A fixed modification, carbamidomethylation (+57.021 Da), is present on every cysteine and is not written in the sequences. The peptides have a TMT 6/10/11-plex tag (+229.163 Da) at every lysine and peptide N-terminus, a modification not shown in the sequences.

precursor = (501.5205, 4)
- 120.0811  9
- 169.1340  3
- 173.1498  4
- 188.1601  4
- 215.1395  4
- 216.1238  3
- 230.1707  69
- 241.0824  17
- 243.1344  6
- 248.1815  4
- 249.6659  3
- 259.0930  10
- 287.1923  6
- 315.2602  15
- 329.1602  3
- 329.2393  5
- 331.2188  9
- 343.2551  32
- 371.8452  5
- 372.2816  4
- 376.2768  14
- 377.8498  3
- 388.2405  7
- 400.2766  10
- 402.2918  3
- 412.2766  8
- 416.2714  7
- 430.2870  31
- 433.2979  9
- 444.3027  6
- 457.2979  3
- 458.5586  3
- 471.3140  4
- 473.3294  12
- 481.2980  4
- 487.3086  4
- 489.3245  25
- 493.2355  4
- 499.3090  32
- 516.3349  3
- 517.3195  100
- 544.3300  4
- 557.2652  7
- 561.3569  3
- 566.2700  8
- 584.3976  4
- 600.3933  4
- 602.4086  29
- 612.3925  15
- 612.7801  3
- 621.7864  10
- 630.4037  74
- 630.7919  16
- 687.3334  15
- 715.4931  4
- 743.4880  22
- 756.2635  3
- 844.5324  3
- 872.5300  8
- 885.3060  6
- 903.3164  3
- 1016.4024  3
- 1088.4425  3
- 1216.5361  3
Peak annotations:
376.2768,y1+ +K
433.2979,y2+ +G
561.3569,y3+ +Q
566.2700,y7++
630.7919,y8++ +E
687.3334,y9++ +L
343.2551,b1+ +I
430.2870,b2+ +S
517.3195,b3+ +S
630.4037,b4+ +L
743.4880,b5+ +L
872.5300,b6+ +E
416.2714,y2-NH3+
544.3300,y3-NH3+
557.2652,y7-H2O++
621.7864,y8-H2O++
412.2766,b2-H2O+
499.3090,b3-H2O+
612.3925,b4-H2O+
315.2602,a1+
402.2918,a2+
489.3245,a3+
602.4086,a4+
715.4931,a5+
844.5324,a6+
215.1395,internal-LE-CO
243.1344,internal-LE
120.0811,immonium F
230.1707,tag ion
Likeliest peptide: ISSLLEEQFQQGK with a calcium ion in place of two protons (+37.947 Da) (unlocalised)
Assignment confidence: good
Protein: Small ribosomal subunit protein eS8 (Rps8, P62242)
Taxon: Mus musculus

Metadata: This one is from Mus musculus. The protease here was trypsin. Data were collected on Orbitrap Fusion Lumos.